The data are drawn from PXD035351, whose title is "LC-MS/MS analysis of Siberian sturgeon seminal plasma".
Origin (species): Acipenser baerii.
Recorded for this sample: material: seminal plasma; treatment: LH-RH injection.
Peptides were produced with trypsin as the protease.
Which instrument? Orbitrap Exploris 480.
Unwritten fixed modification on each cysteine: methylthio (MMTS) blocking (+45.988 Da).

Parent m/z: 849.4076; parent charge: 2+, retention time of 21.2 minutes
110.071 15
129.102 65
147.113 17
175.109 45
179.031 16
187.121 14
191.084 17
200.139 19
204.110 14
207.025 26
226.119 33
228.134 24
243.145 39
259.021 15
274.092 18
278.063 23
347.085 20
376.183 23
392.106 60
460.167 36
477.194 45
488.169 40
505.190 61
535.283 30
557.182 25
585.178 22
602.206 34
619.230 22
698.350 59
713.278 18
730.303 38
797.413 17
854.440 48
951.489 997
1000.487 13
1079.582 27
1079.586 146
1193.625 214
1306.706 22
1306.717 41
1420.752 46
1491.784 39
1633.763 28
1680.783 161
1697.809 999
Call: GCANLNKPGVYSSVSR
Confidence in the match: firm
Modified residues: only the fixed ones; Molecular formula: C70H116N22O23S2; Share of listed intensity explained: 82%; Protein match: Transmembrane protease serine 11C-like (Tmprss11c, A0AAD8CZM7); Protein positions: 256-271; Residues whose order the peaks leave open: G1-C2, S12-R16
Assigned peaks: 535.283 = y5 | 698.350 = y6 | 797.413 = y7 | 854.440 = y8 | 951.489 = y9 | 1079.586 = y10 | 1193.625 = y11 | 1306.706 = y12 | 1420.752 = y13 | 1491.784 = y14 | 207.025 = b2 | 278.063 = b3 | 392.106 = b4 | 505.190 = b5 | 619.230 = b6 | 488.169 = b5-NH3 | 602.206 = b6-NH3 | 730.303 = b7-NH3 | 179.031 = a2 | 477.194 = a5 | 1697.809 = prec | 200.139 = int. NL-CO | 228.134 = int. NL | 243.145 = int. NK